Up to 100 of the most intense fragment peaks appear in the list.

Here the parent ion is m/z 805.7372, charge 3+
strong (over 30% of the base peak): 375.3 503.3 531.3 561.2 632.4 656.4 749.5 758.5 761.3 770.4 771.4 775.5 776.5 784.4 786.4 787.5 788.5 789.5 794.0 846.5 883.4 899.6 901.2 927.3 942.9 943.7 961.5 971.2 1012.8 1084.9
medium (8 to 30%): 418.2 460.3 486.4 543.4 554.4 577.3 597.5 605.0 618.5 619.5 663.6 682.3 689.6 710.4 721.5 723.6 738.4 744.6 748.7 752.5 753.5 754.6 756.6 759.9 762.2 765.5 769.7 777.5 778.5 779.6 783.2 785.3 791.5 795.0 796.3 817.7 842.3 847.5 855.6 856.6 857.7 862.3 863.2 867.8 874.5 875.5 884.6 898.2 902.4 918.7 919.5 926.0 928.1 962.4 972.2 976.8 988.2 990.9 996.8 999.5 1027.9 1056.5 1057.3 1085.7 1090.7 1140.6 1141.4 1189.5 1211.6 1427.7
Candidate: (+42.01)-NFNLSGLLPEVVESIEEQAER
Posterior probability: 90%
Theoretical neutral mass: 2414.1965 Da; Precursor error: -2.8 ppm; Intensity explained: 27%; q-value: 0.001
Peak identities:
mz,ion
761.3,y6
788.5,b7
770.4,b7-H2O
503.3,y4
961.5,y8
942.9,y17 2+
531.3,b4
375.3,y3
899.6,y16 2+
632.4,y5
789.5,b7 isotope
874.5,y7
962.4,y8 isotope
762.2,y6 isotope
999.5,y18 2+
418.2,b3
618.5,b5
1189.5,y10
1056.5,y19 2+ or b19 2+
663.6,b12 2+
1090.7,y9

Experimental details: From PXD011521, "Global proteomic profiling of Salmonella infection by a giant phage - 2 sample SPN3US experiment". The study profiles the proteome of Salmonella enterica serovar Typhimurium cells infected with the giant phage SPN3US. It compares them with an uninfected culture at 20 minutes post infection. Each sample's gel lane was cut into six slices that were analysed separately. Proteins were proteolysed with trypsin. Instrument of acquisition: LTQ Orbitrap Velos. Fragment m/z values are accurate only to about 0.5.